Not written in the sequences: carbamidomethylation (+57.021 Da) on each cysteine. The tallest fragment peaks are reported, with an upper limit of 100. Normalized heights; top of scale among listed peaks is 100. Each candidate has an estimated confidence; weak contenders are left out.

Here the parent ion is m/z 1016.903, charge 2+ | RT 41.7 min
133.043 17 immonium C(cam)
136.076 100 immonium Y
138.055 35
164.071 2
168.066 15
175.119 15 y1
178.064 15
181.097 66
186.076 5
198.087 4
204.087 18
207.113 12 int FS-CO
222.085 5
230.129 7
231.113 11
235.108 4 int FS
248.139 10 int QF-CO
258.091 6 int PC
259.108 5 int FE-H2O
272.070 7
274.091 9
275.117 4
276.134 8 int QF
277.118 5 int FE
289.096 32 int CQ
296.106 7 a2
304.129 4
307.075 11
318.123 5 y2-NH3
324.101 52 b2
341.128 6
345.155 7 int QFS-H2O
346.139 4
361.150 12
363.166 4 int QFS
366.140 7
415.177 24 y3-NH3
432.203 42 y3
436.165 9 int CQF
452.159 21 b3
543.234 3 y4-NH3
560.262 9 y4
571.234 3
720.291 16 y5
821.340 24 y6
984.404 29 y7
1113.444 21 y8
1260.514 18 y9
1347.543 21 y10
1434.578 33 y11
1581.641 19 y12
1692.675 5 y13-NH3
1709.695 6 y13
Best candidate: YCQFSSFEYTCQPCR
Assignment confidence: almost certain
Close rivals: nothing close
Modifications: only the fixed ones; Molecular formula: C87H121N23O28S3; Calculated mass: 2031.7914 Da; Cleavages seen: 12 of 14; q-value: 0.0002; Organism: Equus caballus; Neutral mass: 2031.791 Da; Stretches of unproven order: Y1-C2, P13-C14

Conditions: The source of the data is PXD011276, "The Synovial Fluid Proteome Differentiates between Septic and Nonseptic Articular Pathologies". The biological source of the sample is Equus caballus. Sample details: material: synovial fluid; health: osteochondrosis; extract: ProteoMiner low-abundance protein enrichment, on-bead tryptic digest. Digestion enzyme: trypsin. The instrument in this experiment was Q Exactive.